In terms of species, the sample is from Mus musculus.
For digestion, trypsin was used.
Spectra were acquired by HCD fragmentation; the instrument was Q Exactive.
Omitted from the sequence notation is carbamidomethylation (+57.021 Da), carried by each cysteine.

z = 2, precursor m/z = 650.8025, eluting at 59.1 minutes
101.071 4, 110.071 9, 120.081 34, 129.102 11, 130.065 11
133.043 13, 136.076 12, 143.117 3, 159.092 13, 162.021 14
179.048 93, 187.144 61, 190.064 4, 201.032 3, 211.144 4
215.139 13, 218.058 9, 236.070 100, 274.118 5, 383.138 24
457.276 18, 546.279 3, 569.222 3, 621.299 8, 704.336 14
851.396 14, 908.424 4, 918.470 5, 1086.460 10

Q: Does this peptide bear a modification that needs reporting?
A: Yes, the peptide is modified: a diglycine remnant of ubiquitin on K3.

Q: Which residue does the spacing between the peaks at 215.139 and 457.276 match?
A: The gap equals 242.137 and corresponds to lysine (K) with a diglycine remnant of ubiquitin, which has a residue mass of 242.138.

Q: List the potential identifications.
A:
1. TLK[GG]STSWFGC, probability 0.99

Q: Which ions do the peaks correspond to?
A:
ion	m/z
y1	179.05
y2	236.07
y3	383.14
y4	569.22
y8	1086.46
b2	215.14
b3	457.28
b7	918.47
y2-18	218.06
a2	187.14
SW internal	274.12
imm. F	120.08
imm. C(cam)	133.04
imm. W	159.09

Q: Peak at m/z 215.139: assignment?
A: m/z: 215.139 | Ion: b2 | Description: the first 2 residues (TL), charge 1+